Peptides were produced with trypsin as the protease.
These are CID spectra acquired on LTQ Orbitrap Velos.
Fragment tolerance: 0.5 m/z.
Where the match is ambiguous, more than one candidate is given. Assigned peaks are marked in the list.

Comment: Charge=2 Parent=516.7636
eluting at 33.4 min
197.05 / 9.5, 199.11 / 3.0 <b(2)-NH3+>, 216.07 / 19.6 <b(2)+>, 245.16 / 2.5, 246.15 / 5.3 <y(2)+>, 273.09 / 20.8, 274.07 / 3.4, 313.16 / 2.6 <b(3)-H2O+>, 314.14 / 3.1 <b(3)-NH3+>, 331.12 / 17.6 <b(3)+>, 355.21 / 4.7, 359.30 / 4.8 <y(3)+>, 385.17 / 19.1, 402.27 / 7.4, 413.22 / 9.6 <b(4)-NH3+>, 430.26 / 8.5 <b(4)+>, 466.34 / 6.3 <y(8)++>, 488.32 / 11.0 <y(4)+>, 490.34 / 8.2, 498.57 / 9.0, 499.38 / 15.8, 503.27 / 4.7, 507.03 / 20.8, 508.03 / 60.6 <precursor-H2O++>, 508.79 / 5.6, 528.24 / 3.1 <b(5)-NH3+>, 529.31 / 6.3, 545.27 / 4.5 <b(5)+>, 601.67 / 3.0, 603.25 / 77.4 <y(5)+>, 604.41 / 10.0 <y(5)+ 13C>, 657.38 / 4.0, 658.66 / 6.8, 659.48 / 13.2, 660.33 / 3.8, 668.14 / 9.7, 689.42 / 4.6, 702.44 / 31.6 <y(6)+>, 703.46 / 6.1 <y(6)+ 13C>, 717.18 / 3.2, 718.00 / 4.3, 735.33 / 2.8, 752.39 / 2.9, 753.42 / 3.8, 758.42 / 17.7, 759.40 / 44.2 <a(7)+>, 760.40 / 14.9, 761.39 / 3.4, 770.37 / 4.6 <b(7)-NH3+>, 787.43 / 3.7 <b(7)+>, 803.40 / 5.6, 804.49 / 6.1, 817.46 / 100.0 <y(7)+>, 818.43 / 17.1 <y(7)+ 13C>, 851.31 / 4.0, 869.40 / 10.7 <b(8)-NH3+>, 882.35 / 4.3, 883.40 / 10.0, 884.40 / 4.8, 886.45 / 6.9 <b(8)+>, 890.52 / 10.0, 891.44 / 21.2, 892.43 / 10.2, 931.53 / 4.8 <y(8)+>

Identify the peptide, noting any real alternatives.
#1 TNDVDEIVK (prob. 0.99)

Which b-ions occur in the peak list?
b2, b3, b4, b5, b7 and b8.

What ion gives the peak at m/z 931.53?
It is y(8)+ at m/z 931.53: the last 8 residues (NDVDEIVK), charge 1+.

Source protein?
NAD-dependent malic enzyme (CD630_10050, Q18AK8), residues 113 to 121.

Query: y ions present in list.
y2, y3, y4, y5, y6, y7 and y8.